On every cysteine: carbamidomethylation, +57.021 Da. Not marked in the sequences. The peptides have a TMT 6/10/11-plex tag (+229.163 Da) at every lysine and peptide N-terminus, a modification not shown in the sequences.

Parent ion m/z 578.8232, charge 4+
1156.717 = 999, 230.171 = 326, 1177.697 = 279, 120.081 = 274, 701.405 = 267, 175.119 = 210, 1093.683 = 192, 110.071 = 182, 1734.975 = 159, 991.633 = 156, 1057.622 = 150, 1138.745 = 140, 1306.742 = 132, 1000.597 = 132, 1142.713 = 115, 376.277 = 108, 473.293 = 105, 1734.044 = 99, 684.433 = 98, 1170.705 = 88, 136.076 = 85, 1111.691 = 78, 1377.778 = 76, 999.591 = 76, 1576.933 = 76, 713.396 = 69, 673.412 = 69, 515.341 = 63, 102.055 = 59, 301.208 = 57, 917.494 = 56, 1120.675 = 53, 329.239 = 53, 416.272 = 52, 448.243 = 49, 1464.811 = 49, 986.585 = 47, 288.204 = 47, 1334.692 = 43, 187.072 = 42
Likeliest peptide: VSVGEFSAEGEGNSKK (0.99)
Mods: only the fixed ones
Molecular formula: C92[13C]12H169N22[15N]3O33
Monoisotopic mass: 2311.2628 Da
Explained intensity: 38%
Backbone bonds with an ion: 11 of 15
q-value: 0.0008
Protein: Double-stranded RNA-binding protein Staufen homolog 2 (STAU2, Q9NUL3)
Location: 243-258
Organism: Homo sapiens
Stretches of unproven order: G4-E5, G12-K15
Marked peaks:
1156.717 = 999 (?), 230.171 = 326 (intact tag), 1177.697 = 279 (y7), 120.081 = 274 (immonium F), 701.405 = 267 (b5), 175.119 = 210 (?), 1093.683 = 192 (?), 110.071 = 182 (?), 1734.975 = 159 (?), 991.633 = 156 (y5), 1057.622 = 150 (?), 1138.745 = 140 (?), 1306.742 = 132 (y8), 1000.597 = 132 (?), 1142.713 = 115 (?), 376.277 = 108 (y1), 473.293 = 105 (?), 1734.044 = 99 (?), 684.433 = 98 (?), 1170.705 = 88 (?), 136.076 = 85 (?), 1111.691 = 78 (?), 1377.778 = 76 (y9), 999.591 = 76 (?), 1576.933 = 76 (?), 713.396 = 69 (?), 673.412 = 69 (a5), 515.341 = 63 (b3), 102.055 = 59 (immonium E), 301.208 = 57 (?), 917.494 = 56 (b7-H2O), 1120.675 = 53 (y6), 329.239 = 53 (b1), 416.272 = 52 (b2), 448.243 = 49 (?), 1464.811 = 49 (y10), 986.585 = 47 (?), 288.204 = 47 (?), 1334.692 = 43 (?), 187.072 = 42 (?)

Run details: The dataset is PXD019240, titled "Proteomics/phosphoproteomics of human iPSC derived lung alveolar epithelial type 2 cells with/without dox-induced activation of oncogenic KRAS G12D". The sample derives from Homo sapiens. The sample: strain: iPSC line with NKX2-1 GFP and SFTPC tdTomato reporters; material: iPSC-derived alveolar epithelial type 2 cells; genotype: doxycycline-inducible KRAS G12D in AAVS1; extract: whole proteome; tmt mix: doxycycline vs vehicle. The protease used was trypsin. MS used: Q Exactive HF-X. The peak lists were processed by MaxQuant, which moves fragments of known charge to their 1+ m/z.